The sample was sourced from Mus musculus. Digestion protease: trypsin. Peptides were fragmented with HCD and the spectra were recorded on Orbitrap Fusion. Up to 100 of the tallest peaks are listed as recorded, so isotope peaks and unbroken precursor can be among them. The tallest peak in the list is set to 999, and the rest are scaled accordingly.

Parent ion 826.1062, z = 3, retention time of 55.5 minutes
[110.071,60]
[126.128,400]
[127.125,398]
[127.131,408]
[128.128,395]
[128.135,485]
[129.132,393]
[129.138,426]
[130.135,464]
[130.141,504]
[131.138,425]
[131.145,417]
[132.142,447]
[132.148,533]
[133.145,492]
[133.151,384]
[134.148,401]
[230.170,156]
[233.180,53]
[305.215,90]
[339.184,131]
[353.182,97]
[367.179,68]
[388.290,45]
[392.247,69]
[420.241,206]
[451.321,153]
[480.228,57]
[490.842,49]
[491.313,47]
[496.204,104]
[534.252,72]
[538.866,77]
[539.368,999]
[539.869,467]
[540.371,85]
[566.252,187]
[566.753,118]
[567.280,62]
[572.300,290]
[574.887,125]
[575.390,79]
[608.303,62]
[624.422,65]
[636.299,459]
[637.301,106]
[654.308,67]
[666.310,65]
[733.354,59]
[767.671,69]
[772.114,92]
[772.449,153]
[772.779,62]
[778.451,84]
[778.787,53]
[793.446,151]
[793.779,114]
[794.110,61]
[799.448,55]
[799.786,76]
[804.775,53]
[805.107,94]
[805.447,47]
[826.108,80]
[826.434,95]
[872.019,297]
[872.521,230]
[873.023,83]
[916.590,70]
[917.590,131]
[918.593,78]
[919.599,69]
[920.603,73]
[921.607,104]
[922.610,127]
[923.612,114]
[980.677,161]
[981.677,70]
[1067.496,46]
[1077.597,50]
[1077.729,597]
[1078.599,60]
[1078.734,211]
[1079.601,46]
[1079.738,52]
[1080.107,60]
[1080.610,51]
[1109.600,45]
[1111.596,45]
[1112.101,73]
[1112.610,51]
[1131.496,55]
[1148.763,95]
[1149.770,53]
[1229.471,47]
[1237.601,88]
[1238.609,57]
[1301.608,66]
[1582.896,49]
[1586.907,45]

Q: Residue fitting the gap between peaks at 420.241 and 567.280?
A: The observed gap, 147.039, agrees with the residue mass of methionine (M) with oxidation, 147.035.

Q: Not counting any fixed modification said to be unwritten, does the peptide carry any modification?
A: Yes, the peptide bears a TMTpro tag on the N-terminus, oxidation on M2, phosphorylation on S3, a TMTpro tag on K13 and a TMTpro tag on K14.

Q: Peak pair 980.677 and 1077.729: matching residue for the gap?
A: The distance between the peaks is 97.052, which fits the residue mass of proline (P), 97.053.

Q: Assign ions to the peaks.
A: 451.321 [y1]; 980.677 [y3]; 490.842 [y3++]; 1077.729 [y4]; 539.368 [y4++]; 1148.763 [y5]; 574.887 [y5++]; 624.422 [y6++]; 872.019 [y11++]; 420.241 [b1]; 567.280 [b2]; 1229.471 [b8]; 636.299 [b3-H3PO4]; 733.354 [b4-H3PO4]; 1131.496 [b8-H3PO4]; 1301.608 [b10-H3PO4]; 392.247 [a1]; 793.446 [precursor-H3PO4+++]; 804.775 [precursor-CH4SO+++]; 826.108 [precursor+++]; 496.204 [internal PPEGD]; 305.215 [intact tag]; 126.128 [reporter]; 127.125 [reporter]; 127.131 [reporter]; 128.128 [reporter]; 128.135 [reporter]; 129.132 [reporter]; 129.138 [reporter]; 130.135 [reporter]; 130.141 [reporter]; 131.138 [reporter]; 131.145 [reporter]; 132.142 [reporter]; 132.148 [reporter]; 133.145 [reporter]; 133.151 [reporter]; 134.148 [reporter]; 539.869 [y4++ isotope]; 540.371 [y4++ 2nd isotope]; 575.390 [y5++ isotope]; 637.301 [b3-H3PO4 isotope]; 793.779 [precursor-H3PO4+++ isotope]; 794.110 [precursor-H3PO4+++ 2nd isotope]; 805.107 [precursor-CH4SO+++ isotope]; 805.447 [precursor-CH4SO+++ 2nd isotope]; 872.521 [y11++ isotope]; 873.023 [y11++ 2nd isotope]; 981.677 [y3 isotope]; 1078.734 [y4 isotope]; 1079.738 [y4 2nd isotope]; 1149.770 [y5 isotope]

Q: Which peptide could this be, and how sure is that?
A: [TMTpro]-DM[Oxidation]S[Phospho]PPEGDVAPPK[TMTpro]K[TMTpro], 99%

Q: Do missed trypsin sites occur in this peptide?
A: 1 skipped, after K13.

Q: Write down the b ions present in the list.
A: b1, b2 and b8.

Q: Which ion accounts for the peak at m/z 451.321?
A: At m/z 451.321: y1, corresponding to the last residue (K), charge 1+.